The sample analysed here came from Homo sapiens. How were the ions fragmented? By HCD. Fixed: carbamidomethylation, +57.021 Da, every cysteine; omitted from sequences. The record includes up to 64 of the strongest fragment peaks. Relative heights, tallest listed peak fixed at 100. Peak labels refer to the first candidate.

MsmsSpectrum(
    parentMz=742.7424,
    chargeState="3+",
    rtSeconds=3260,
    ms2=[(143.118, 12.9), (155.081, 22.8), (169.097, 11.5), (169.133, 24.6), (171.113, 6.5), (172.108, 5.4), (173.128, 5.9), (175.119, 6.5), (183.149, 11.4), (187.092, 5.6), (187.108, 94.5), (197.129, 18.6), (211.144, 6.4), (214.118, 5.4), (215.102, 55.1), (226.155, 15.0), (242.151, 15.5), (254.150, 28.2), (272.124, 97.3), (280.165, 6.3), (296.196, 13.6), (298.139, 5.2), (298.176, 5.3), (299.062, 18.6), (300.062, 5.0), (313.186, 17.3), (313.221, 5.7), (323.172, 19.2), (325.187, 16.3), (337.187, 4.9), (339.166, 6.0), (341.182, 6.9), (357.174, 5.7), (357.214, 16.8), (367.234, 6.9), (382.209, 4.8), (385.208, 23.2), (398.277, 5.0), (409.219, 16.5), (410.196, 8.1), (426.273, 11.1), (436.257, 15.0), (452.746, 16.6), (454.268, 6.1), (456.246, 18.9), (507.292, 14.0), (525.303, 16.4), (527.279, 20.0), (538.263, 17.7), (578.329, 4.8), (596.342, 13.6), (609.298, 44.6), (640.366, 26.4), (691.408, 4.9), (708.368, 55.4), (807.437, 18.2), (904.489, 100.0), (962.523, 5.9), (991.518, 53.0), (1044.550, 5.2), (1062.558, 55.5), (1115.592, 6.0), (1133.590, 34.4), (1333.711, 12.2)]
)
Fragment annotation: 904.489: y_8; 272.124: b_3; 187.108: a_2; 1062.558: y_10; 708.368: y_6; 215.102: b_2; 991.518: y_9; 609.298: y_5; 1133.590: y_11; 254.150: internal-PGV; 640.366: b_7; 169.133: internal-PV-CO; 385.208: b_4; 155.081: internal-PG; 527.279: b_6; 456.246: b_5; 197.129: internal-PV; 807.437: y_7; 538.263: y_4; 313.186: internal-GLAA; 357.214: a_4; 452.746: y_8++; 409.219: y_3; 525.303: internal-PGVSLA; 242.151: internal-GLA; 296.196: internal-PVV; 143.118: internal-GL-CO; 1333.711: y_13; 183.149: internal-LP-CO; 341.182: internal-PGVS; 367.234: internal-LPGV; 171.113: internal-GL; 175.119: y_1; 211.144: internal-LP; 454.268: internal-PGVSL; 1115.592: y_11-H2O; 962.523: b_11-H2O; 1044.550: y_10-H2O
Candidate sequences:
#1 N(deam)VGLAALPGVSLAASPVVAEYAR 0.99
Modified residues: deamidation on N1 | Molecular formula: C100H164N26O31 | Error: -0.1 ppm | Intensity explained: 82% | Bonds covered: 17 of 22 | Protein match: Lck-interacting transmembrane adapter 1 (LIME1, Q9H400) | Observed mass: 2225.205 Da | Order not fixed by the main ion series: N1-V2, P8-V10, S11-L12, Y21-A22